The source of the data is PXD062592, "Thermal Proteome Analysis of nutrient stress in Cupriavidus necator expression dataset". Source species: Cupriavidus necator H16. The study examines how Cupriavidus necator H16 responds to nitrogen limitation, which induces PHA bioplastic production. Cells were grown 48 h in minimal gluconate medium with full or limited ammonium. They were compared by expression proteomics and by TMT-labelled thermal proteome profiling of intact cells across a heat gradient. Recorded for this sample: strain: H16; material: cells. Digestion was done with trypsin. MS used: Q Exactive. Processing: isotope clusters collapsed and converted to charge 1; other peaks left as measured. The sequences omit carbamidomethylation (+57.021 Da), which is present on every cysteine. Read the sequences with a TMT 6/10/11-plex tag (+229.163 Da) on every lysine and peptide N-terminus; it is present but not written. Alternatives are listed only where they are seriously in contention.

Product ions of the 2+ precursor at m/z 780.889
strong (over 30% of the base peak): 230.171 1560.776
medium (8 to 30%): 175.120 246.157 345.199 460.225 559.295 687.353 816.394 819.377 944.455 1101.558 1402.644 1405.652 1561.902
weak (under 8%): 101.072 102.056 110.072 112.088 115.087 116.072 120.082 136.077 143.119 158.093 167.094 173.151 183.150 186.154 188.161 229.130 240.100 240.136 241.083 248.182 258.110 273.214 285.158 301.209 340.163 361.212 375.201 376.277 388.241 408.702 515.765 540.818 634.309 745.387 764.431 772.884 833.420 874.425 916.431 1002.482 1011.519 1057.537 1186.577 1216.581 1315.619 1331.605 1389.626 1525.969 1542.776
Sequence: DDVQEQLEQ(+0.98)AR (confidence 99%)
PTMs: deamidation on Q9
Calculated monoisotopic mass: 1559.7630 Da
Share of listed intensity explained: 66%
Bond coverage: 10 of 10
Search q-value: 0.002
Protein match: peptidylprolyl isomerase (H16_A1514, Q0KBH5)
Neutral mass: 1559.763 Da
Fragment ions:
mz,ion
1560.776,precursor
230.171,tag ion
175.120,y1
460.225,b2
246.157,y2
1101.558,y9
944.455,b6
687.353,b4
345.199,b1
559.295,b3
816.394,b5
158.093,y1-NH3
1216.581,y10
1186.577,b8
375.201,y3
1002.482,y8
112.088,immonium R-NH3
745.387,y6
1315.619,b9
101.072,immonium Q
102.056,immonium E
1057.537,b7
229.130,y2-NH3
874.425,y7